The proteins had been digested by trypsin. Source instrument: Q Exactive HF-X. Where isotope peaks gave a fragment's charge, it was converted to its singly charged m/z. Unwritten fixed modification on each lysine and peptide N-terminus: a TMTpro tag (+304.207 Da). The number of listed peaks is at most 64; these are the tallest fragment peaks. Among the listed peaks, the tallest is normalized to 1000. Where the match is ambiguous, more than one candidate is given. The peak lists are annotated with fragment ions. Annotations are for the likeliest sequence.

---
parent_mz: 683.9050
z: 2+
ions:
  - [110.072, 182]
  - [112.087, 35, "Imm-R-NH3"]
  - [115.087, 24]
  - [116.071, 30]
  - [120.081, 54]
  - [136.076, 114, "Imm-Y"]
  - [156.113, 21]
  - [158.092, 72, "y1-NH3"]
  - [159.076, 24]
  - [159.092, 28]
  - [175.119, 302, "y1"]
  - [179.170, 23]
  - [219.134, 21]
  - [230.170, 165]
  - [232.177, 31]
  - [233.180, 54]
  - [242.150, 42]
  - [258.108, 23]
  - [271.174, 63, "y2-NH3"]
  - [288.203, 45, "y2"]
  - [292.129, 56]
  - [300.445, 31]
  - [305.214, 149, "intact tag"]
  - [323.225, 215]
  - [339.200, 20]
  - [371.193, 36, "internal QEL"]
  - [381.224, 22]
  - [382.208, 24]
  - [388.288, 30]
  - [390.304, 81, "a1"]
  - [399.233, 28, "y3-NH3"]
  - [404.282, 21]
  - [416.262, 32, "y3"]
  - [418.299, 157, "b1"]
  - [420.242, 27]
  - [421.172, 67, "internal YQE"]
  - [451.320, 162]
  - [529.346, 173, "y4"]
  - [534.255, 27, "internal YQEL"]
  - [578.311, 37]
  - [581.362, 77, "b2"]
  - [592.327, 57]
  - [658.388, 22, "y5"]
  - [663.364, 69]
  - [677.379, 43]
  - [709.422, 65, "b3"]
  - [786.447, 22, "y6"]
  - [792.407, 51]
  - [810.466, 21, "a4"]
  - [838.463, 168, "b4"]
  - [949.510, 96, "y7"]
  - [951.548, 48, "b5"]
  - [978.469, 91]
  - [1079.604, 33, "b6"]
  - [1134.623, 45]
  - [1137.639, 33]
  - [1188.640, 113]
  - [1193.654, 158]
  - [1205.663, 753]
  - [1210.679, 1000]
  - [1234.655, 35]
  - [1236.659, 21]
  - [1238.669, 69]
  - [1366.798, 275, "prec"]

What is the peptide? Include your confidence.
LYQELQIR, near certain, 99%

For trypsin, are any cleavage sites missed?
Missed cleavages: none.

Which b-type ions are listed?
b1, b2, b3, b4, b5 and b6.

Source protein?
Apoptosis-stimulating of p53 protein 1 (PPP1R13B, Q96KQ4), residues 271 to 278.

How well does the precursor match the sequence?
The theoretical value, m/z 683.9043, yields a relative error of +1.0 ppm.